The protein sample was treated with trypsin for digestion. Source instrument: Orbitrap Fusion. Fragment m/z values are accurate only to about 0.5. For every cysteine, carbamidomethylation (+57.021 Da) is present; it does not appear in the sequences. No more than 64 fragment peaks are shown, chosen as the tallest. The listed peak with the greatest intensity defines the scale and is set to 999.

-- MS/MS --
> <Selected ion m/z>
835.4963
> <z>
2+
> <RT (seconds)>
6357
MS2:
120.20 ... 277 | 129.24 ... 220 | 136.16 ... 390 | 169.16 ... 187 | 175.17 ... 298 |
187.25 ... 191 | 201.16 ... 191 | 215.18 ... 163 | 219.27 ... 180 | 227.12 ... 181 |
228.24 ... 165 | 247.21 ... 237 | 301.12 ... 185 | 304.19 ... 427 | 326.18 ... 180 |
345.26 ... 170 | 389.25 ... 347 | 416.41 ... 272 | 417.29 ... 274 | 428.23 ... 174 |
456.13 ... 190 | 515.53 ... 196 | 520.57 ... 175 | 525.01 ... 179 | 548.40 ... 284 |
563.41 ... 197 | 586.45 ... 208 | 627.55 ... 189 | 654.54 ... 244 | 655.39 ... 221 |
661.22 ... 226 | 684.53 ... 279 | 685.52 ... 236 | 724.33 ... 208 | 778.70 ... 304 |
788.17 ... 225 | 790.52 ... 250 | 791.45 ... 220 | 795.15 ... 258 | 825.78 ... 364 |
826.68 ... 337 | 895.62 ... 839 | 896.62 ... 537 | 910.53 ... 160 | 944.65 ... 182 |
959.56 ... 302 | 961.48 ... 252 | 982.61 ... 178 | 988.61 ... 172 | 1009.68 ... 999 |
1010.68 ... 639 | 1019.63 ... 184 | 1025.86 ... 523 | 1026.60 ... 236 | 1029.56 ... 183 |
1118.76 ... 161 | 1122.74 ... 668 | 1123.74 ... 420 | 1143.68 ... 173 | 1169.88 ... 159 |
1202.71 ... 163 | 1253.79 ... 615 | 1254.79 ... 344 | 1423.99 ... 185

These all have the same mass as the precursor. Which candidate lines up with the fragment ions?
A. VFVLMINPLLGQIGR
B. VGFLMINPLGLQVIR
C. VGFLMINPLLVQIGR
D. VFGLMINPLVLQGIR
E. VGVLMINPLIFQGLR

D
Per candidate, the matched b and y ions number 4 for A, 12 for B, 12 for C, 15 for D and 2 for E.

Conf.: firm
Ion assignments: 175.17 y1; 345.26 y3; 586.45 y5; 685.52 y6; 895.62 y8; 1009.68 y9; 1122.74 y10; 1253.79 y11; 627.55 y11++; 1423.99 y13; 247.21 b2; 304.19 b3; 417.29 b4; 548.40 b5; 219.27 a2; 120.20 imm. F; 896.62 y8 iso1; 1010.68 y9 iso1; 1123.74 y10 iso1; 1254.79 y11 iso1